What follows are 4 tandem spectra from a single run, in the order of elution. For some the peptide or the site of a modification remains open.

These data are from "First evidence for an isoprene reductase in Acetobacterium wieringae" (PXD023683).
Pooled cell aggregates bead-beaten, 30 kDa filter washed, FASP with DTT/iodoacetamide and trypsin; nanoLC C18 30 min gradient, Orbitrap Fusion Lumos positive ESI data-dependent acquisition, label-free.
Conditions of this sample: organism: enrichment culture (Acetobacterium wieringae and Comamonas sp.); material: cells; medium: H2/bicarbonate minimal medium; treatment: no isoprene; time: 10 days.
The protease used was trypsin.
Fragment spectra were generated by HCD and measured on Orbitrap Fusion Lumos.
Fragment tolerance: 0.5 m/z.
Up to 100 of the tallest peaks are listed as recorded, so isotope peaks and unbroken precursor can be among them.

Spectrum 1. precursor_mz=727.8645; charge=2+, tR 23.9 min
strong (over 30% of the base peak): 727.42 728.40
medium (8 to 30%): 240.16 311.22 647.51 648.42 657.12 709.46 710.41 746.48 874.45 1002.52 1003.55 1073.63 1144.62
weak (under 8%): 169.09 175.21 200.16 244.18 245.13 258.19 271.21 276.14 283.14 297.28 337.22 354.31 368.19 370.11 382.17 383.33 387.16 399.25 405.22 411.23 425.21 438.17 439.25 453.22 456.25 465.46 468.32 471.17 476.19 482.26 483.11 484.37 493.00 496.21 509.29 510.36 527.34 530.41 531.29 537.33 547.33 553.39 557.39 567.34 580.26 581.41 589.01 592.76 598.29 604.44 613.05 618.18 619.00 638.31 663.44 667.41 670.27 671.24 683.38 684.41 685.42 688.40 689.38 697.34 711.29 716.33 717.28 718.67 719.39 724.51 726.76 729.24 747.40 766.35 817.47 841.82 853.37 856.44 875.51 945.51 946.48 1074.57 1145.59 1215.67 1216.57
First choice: AAPAAAGAGAGAAAAEEK (99%)
Mass error: -1.1 ppm
Cleavages seen: 15 of 17
Cleavage: one end was not made by the enzyme
Stretches of unproven order: E17-K18
Peak annotations:
y2	276.14
y3	405.22
y4	476.19
y5	547.33
y6	618.18
y7	689.38
y8	746.48
y9	817.47
y10	874.45
y11	945.51
y12	1002.52
y13	1073.63
y13 2+	537.33
y14	1144.62
y15	1215.67
y16 2+	657.12
b3	240.16
b4	311.22
b5	382.17
b6	453.22
b7	510.36
b8	581.41
b9	638.31
b10	709.46
b11	766.35
y2-H2O	258.19
y10-H2O	856.44
a4	283.14
a5	354.31
a6	425.21
a7	482.26
a8	553.39
y6 M+1	619.00
y8 M+1	747.40
y10 M+1	875.51
y11 M+1	946.48
y12 M+1	1003.55
y13 M+1	1074.57
y14 M+1	1145.59
y15 M+1	1216.57

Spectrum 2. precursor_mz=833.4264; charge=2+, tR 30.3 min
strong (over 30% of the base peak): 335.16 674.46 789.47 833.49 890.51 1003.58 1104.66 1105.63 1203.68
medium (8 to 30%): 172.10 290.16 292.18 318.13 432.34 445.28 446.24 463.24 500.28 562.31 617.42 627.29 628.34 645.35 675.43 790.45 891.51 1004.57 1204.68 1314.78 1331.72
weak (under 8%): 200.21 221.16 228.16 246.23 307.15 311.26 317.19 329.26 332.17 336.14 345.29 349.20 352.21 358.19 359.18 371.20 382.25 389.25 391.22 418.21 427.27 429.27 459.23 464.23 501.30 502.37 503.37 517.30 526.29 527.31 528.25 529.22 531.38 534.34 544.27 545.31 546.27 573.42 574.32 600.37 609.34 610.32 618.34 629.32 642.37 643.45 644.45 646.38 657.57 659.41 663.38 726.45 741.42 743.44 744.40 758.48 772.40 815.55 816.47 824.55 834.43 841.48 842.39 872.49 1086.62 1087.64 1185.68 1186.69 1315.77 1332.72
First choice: NGYQVTITN[Deamidated]GNASVVK (90%); alternatively NGYQVTITNGN[Deamidated]ASVVK (10%)
Localization is not certain.
Mass error: +0.8 ppm
Cleavages seen: 13 of 15
Stretches of unproven order: N1-G2, V15-K16
Peak annotations (best match):
y2	246.23
y3	345.29
y4	432.34
y5	503.37
y6	617.42
y7	674.46
y8	789.47
y9	890.51
y10	1003.58
y11	1104.66
y12	1203.68
y13	1331.72
b2	172.10
b3	335.16
b4	463.24
b5	562.31
b6	663.38
y6-NH3	600.37
y8-NH3	772.40
y9-H2O	872.49
y11-H2O	1086.62
y12-H2O	1185.68
y13-NH3	1314.78
b3-H2O	317.19
b3-NH3	318.13
b4-H2O	445.28
b5-H2O	544.27
b5-NH3	545.31
b6-H2O	645.35
b7-H2O	758.48
a3	307.15
a5	534.34
b4 M+1	464.23
y6 M+1	618.34
y7 M+1	675.43
y8 M+1	790.45
y9 M+1	891.51
y10 M+1	1004.57
y11 M+1	1105.63
y12 M+1	1204.68
y13-NH3 M+1	1315.77
y13 M+1	1332.72

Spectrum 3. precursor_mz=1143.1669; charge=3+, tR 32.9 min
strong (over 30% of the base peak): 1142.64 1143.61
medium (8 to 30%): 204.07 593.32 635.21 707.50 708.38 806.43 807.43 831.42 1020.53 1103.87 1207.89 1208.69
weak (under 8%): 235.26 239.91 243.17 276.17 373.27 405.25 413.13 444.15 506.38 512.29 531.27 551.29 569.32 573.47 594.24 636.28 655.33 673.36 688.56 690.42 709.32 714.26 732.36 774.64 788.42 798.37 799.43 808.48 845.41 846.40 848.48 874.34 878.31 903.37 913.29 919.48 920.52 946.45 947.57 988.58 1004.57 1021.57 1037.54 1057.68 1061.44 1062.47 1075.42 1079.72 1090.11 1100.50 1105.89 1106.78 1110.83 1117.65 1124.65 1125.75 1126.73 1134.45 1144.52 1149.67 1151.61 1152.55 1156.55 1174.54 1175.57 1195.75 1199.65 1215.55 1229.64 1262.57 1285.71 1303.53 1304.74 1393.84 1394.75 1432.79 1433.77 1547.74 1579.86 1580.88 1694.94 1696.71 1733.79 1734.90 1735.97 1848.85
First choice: VYKEDPVDDLEEDGEN[Deamidated]GENQMTLVNSTEKE (60%); alternatively VYKEDPVDDLEEDGENGEN[Deamidated]QMTLVNSTEKE (10%); alternatively VYKEDPVDDLEEDGENGENQMTLVN[Deamidated]STEKE (10%); alternatively other (20%)
Localization is not certain.
Peak annotations (best match):
y2	276.17
y3	405.25
y4	506.38
y5	593.32
y6	707.50
y7	806.43
y8	919.48
y9	1020.53
y10	1151.61
y12	1393.84
y14	1579.86
b5	635.21
b6	732.36
b7	831.42
b8	946.45
b9	1061.44
b9 2+	531.27
b10	1174.54
b11	1303.53
b12	1432.79
b13	1547.74
b13 2+	774.64
b15	1733.79
b16	1848.85
b19 2+	1075.42
y7-H2O	788.42
y11-NH3	1262.57
b3-H2O	373.27
b10-H2O	1156.55
b11-H2O	1285.71
a2	235.26
y5 M+1	594.24
b5 M+1	636.28
y6 M+1	708.38
y8 M+1	920.52
y9 M+1	1021.57
b9 M+1	1062.47
b10 M+1	1175.57
y12 M+1	1394.75
b12 M+1	1433.77
y14 M+1	1580.88
b15 M+1	1734.90

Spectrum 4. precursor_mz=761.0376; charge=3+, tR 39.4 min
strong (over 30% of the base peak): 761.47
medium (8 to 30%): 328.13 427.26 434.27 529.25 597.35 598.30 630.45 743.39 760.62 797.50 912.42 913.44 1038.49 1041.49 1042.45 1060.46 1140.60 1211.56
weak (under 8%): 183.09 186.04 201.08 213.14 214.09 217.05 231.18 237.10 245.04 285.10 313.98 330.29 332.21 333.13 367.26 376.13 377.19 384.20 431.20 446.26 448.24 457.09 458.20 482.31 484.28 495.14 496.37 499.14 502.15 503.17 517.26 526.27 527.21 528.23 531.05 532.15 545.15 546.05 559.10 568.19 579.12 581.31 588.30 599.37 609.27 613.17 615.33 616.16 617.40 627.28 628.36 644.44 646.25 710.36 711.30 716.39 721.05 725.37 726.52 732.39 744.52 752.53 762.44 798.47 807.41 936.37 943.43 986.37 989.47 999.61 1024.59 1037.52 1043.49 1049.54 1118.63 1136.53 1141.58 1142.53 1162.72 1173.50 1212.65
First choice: [Carbamyl]-VANVVTNDDVAVEDSLYTTGR (85%); alternatively other (15%)
Mass error: +1.7 ppm
Cleavages seen: 14 of 20
Stretches of unproven order: V1-A2, N7-V10, T19-R21
Peak annotations:
y3	333.13
y4	434.27
y5	597.35
y6	710.36
y7	797.50
y8	912.42
y9	1041.49
y10	1140.60
y11	1211.56
b2	214.09
b3	328.13
b4	427.26
b5	526.27
b6	627.28
a9	943.43
y5 M+1	598.30
y6 M+1	711.30
y7 M+1	798.47
y9 M+1	1042.45
y11 M+1	1212.65